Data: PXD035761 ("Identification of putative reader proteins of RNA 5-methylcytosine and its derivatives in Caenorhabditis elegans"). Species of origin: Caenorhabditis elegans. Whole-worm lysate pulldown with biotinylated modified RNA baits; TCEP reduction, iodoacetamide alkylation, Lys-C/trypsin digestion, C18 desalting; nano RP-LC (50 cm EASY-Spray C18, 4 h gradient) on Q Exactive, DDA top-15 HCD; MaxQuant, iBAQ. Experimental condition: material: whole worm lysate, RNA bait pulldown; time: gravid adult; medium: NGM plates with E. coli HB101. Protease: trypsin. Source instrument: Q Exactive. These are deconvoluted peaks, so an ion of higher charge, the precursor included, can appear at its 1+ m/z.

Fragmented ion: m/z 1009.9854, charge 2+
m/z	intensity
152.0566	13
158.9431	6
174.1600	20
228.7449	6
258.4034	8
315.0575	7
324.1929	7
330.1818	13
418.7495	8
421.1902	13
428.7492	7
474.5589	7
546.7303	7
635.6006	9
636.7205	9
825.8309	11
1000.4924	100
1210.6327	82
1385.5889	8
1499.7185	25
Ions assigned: y8 1000.4924, y10 1210.6327, y12 1499.7185, b3 421.1902
Best hit: FLC[Carbamidomethyl]VEC[Carbamidomethyl]PIPNQC[Carbamidomethyl]VNLR, 90%
Elemental formula: C86H139N25O25S3 | Explained intensity: 60% | Cleavages seen: 4 of 15 | Protein match: Piwi-like protein 1 (prg-1, P90786) | Measured neutral mass: 2017.956 Da